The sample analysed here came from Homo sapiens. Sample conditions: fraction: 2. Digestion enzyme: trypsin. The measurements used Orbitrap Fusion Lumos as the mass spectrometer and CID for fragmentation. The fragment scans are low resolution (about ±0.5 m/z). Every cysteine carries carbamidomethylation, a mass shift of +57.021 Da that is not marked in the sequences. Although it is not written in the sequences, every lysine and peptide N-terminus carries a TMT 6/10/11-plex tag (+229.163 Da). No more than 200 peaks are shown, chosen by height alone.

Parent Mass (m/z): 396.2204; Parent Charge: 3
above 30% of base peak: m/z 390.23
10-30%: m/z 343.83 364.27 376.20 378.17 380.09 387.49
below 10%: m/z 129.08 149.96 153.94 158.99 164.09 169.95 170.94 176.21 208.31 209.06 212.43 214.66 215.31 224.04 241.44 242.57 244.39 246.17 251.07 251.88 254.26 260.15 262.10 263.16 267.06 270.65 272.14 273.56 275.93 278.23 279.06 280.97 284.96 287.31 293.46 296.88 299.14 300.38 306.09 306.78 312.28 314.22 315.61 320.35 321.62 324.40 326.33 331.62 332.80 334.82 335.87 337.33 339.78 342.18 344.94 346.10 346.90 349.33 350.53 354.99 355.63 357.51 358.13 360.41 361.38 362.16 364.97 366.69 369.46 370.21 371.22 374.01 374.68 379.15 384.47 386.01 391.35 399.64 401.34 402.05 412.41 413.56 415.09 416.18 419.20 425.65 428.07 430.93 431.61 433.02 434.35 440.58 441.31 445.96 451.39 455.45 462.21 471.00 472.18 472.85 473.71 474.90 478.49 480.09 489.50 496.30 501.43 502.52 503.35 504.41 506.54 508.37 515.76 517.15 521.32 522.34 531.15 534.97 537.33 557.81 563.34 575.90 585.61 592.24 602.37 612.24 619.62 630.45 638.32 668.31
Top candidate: RDEERPR, 85%; or other, 15%
Calculated monoisotopic mass: 1185.6417 Da
Bonds covered: 3 of 6
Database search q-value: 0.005
Source protein: Eukaryotic translation initiation factor 3 subunit A (EIF3A, Q14152)
Protein's organism: Homo sapiens
Precursor neutral mass: 1185.639 Da
Peak identities: 272.14 y2 | 343.83 y5^2 | 380.09 b4^2 | 390.23 prec-H2O^3 | 501.43 b2 | 502.52 b2 M+1